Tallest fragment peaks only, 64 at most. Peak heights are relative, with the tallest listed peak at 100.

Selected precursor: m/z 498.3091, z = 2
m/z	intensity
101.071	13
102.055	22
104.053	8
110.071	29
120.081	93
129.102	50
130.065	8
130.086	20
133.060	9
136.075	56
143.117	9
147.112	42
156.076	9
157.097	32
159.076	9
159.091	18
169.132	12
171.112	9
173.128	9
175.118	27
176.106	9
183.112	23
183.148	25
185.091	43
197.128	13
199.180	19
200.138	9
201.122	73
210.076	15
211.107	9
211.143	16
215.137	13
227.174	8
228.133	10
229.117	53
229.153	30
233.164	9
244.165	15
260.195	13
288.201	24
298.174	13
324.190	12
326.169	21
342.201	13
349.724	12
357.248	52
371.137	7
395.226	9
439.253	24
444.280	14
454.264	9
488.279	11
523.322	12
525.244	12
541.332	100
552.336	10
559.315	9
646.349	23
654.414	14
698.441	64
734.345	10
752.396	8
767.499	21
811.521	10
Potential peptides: {"EVLIPSPLK": 0.99}
Mods: none
Theoretical neutral mass: 994.6063 Da
Precursor error: -2.6 ppm
Matched intensity: 39%
Backbone bonds with an ion: 7 of 8
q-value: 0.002
Source protein: Dynein heavy chain 6, axonemal-like (LOC116298823, A0A6P8I5N4)
Location: 697-705
Matched peaks: 147.112 = y(1), 260.195 = y(2), 357.248 = y(3), 444.280 = y(4), 541.332 = y(5), 654.414 = y(6), 767.499 = y(7), 229.117 = b(2), 342.201 = b(3), 552.336 = b(5), 129.102 = y(1)-H2O, 130.086 = y(1)-NH3, 523.322 = y(5)-H2O, 211.107 = b(2)-H2O, 324.190 = b(3)-H2O, 102.055 = a(1), 201.122 = a(2), 298.174 = int. IPS, 395.226 = int. IPSP

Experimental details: Organism: Actinia fragacea. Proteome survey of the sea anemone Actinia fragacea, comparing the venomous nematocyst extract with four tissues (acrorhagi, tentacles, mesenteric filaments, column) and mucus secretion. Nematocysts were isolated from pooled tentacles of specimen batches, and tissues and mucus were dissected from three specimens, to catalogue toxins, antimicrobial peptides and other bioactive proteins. Experimental condition: extract: SDT buffer protein extract, trypsin digest. Cleaved with trypsin. Fragment spectra were generated by HCD and measured on Q Exactive HF.